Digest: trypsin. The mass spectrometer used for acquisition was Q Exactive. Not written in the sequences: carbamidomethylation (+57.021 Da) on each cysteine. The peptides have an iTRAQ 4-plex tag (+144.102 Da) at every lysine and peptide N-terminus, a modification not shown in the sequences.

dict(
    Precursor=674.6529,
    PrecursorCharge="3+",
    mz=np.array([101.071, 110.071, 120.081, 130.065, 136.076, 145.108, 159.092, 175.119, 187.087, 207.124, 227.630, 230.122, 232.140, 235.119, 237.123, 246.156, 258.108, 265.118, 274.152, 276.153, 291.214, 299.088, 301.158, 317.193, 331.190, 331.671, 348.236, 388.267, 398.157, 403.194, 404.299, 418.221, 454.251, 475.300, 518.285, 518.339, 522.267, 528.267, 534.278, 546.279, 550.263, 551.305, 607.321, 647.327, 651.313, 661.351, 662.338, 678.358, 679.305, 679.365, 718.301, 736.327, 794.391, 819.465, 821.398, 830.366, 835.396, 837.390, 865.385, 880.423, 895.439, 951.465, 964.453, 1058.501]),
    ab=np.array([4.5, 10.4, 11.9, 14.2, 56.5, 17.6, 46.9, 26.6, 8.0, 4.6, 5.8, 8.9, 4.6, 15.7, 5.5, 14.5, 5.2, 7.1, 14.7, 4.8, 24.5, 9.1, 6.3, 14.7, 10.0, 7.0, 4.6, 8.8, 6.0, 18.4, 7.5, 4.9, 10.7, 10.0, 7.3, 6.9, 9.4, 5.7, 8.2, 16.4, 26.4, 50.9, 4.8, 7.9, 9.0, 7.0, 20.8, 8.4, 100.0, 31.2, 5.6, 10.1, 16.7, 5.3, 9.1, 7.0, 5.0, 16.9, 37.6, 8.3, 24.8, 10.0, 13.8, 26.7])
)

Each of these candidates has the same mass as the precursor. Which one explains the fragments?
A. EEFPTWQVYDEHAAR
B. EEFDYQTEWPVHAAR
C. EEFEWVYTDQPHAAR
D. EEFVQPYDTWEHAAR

Option: C; peptide: EEFEWVYTDQPHAAR. Compare the matched b and y ions: 9 for A, 8 for B, 17 for C and 8 for D.

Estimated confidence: high
Peak annotations:
  101.071 Q immonium
  110.071 H immonium
  120.081 F immonium
  136.076 Y immonium
  145.108 whole tag
  159.092 W immonium
  175.119 y1
  207.124 internal PH-CO
  227.630 y4^2+
  235.119 internal PH
  237.123 internal YT-CO
  246.156 y2
  265.118 internal YT
  274.152 b1
  276.153 y5^2+
  317.193 y3
  331.671 y6-NH3^2+
  403.194 b2
  454.251 y4
  522.267 a3
  534.278 y5-NH3
  550.263 b3
  551.305 y5
  651.313 a4
  662.338 y6-NH3
  679.305 b4
  679.365 y6
  794.391 y7
  837.390 a5
  865.385 b5
  895.439 y8
  964.453 b6
  1058.501 y9